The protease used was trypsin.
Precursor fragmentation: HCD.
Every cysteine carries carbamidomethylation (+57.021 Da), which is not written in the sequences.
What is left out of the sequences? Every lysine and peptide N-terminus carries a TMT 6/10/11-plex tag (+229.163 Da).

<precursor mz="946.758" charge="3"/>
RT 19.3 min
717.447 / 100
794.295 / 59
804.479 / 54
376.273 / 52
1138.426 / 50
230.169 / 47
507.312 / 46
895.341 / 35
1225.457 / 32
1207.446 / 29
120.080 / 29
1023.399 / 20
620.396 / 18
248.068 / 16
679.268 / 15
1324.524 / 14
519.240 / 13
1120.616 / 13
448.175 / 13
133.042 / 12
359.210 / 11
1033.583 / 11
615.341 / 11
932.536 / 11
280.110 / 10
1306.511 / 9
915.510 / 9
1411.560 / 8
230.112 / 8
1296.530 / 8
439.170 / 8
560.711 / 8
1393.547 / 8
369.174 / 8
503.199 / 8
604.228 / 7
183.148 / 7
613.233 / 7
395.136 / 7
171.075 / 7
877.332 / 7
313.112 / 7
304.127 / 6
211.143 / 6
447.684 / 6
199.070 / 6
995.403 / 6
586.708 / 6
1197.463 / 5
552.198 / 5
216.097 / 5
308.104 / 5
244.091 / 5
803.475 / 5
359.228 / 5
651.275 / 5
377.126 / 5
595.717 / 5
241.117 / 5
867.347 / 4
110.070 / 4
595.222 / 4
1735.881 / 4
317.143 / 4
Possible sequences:
1. ECCDTQDSVSCFSTQSPLMK: 99%
Modifications: only the fixed ones; Intensity explained: 86%
Marked peaks:
717.447,y4
794.295,b4
804.479,y5
376.273,y1
1138.426,b7
230.169,whole tag
507.312,y2
895.341,b5
1225.457,b8
1207.446,b8-H2O
120.080,Imm-F
1023.399,b6
620.396,y3
248.068,int(SC)
679.268,b3
1324.524,b9
519.240,b2
1120.616,y8
133.042,Imm-C(cam)
359.210,b1
1033.583,y7
932.536,y6
280.110,int(CF-CO)
1306.511,b9-H2O
915.510,y6-NH3
1411.560,b10
230.112,int(TQ)
1296.530,a9
1393.547,b10-H2O
183.148,int(PL-CO)
395.136,int(SCF)
877.332,b5-H2O
211.143,int(PL)
995.403,a6
1197.463,a8
216.097,int(QS)
308.104,int(CF)
244.091,int(QD)
359.228,y4^2+
651.275,a3
377.126,int(SCF-H2O)
867.347,a5
317.143,int(STQ)